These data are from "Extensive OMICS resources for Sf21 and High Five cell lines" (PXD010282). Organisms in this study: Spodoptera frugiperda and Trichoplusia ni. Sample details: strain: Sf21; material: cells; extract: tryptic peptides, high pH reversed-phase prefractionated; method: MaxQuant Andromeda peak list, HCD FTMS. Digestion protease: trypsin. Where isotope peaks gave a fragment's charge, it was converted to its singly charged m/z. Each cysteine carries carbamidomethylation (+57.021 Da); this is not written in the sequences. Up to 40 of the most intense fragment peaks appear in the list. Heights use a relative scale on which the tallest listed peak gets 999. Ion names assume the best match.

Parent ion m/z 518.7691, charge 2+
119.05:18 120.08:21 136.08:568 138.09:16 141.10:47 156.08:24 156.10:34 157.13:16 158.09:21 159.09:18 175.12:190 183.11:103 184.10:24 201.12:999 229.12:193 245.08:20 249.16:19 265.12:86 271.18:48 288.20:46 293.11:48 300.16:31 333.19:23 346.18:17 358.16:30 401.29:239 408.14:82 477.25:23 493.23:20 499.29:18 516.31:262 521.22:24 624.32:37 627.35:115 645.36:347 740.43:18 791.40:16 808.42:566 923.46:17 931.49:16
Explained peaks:
- 175.12: y1 +R
- 288.20: y2 +I
- 401.29: y3 +L
- 516.31: y4 +D
- 645.36: y5 +E
- 808.42: y6 +Y
- 229.12: b2 +DL
- 521.22: b4 +YE
- 158.09: y1-NH3
- 271.18: y2-NH3
- 499.29: y4-NH3
- 627.35: y5-H2O
- 791.40: y6-NH3
- 201.12: a2
- 493.23: a4
- 245.08: ED internal
- 265.12: YE-CO internal
- 293.11: YE internal
- 358.16: EDL internal
- 408.14: YED internal
- 136.08: imm Y
Proposed peptides:
#1 DLYEDLIR (99%)
Monoisotopic mass: 1035.5237 Da
Share of listed intensity explained: 88%
Bonds covered: 6 of 7
Neutral mass: 1035.524 Da
Residues whose order the peaks leave open: D1-L2